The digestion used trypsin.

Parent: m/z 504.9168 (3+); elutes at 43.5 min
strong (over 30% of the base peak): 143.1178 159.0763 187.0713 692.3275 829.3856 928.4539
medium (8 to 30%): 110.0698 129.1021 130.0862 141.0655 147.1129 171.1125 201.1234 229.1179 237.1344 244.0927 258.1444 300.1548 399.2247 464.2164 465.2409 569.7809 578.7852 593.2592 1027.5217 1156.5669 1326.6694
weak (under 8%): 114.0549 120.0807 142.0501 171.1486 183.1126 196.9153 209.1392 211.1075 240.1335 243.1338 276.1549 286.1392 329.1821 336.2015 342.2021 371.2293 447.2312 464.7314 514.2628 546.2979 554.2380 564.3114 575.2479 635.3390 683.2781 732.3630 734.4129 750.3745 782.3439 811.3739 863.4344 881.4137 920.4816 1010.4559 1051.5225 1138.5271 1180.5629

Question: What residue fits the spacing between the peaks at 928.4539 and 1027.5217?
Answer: It works out to 99.0678, which fits valine (V) (residue mass 99.0684).

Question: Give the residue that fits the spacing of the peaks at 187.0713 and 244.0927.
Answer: The difference is 57.0214, which corresponds to glycine (G), residue mass 57.0215.

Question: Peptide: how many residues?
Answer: Residue count: 14.

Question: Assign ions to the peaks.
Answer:
y1	147.1129
y2	276.1549
y4	464.2164
y5	593.2592
y6	692.3275
y7	829.3856
y8	928.4539
y8++	464.7314
y9	1027.5217
y9++	514.2628
y10	1156.5669
y10++	578.7852
y12	1326.6694
b2	187.0713
b3	244.0927
b9	920.4816
y1-H2O	129.1021
y1-NH3	130.0862
y2-H2O	258.1444
y5-H2O	575.2479
y7-H2O	811.3739
y10-H2O++	569.7809
a2	159.0763
int. GI-CO	143.1178
int. GI	171.1125
int. EV-CO	201.1234
int. VH-CO	209.1392
int. EV-H2O	211.1075
int. EV	229.1179
int. VH	237.1344
int. IE	243.1338
int. VEG	286.1392
int. GIE	300.1548
int. VVH	336.2015
int. IEV	342.2021
int. GIEV	399.2247
H immonium	110.0698

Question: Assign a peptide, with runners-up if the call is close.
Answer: DAGIEVVHVEGMEK, probability 99%

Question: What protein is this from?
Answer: CMP/dCMP-type deaminase domain-containing protein (SMACR_03880, A0A8S8ZNU4), residues 142 to 155.

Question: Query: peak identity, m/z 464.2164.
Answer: What appears at m/z 464.2164 is y4, namely the last 4 residues (GMEK), charge 1+.